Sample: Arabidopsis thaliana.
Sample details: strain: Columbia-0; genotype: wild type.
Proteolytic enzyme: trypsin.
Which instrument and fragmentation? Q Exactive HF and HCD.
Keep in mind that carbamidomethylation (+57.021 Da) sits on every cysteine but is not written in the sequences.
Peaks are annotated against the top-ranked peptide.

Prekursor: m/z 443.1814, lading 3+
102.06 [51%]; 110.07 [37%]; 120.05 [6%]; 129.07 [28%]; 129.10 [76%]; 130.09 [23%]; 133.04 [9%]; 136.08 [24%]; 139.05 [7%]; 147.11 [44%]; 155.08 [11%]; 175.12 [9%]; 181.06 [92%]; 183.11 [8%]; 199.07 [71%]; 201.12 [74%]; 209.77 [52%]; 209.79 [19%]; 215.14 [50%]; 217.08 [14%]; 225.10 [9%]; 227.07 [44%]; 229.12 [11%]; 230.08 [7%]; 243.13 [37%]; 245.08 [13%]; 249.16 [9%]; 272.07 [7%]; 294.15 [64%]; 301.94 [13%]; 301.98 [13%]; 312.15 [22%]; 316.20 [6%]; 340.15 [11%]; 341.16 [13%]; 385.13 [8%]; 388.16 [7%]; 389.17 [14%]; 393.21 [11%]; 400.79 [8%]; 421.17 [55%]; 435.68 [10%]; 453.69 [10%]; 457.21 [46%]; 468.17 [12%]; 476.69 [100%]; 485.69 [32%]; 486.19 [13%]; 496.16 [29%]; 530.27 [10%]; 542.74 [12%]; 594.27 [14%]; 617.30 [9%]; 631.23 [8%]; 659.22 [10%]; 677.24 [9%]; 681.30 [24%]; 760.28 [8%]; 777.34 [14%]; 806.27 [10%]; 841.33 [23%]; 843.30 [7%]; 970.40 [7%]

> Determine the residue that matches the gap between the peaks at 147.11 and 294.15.
The match is methionine (M) with oxidation: gap 147.04, residue mass 147.04.

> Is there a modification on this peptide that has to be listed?
The answer is yes: oxidation on M9.

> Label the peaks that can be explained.
476.69 = y7-H2O++ | 129.10 = y1-H2O | 201.12 = DL-CO internal | 294.15 = y2 | 421.17 = y6++ | 102.06 = a1 | 215.14 = LE-CO internal | 457.21 = y3 | 227.07 = b2-H2O | 147.11 = y1 | 110.07 = imm. H | 243.13 = LE internal | 485.69 = y7++ | 681.30 = y5 | 136.08 = imm. Y | 130.09 = y1-NH3 | 841.33 = y6 | 594.27 = y4 | 217.08 = a2 | 389.17 = y6-CH4SO++ | 341.16 = y5++ | 245.08 = b2 | 393.21 = y3-CH4SO | 229.12 = DL internal | 340.15 = b3-H2O | 453.69 = y7-CH4SO++ | 530.27 = y4-CH4SO | 133.04 = imm. C(cam) | 225.10 = SH internal | 617.30 = y5-CH4SO | 385.13 = CSH internal | 388.16 = SHY internal

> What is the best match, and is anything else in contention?
EDLECSHYM[+15.9949]K
Certainty: 0.99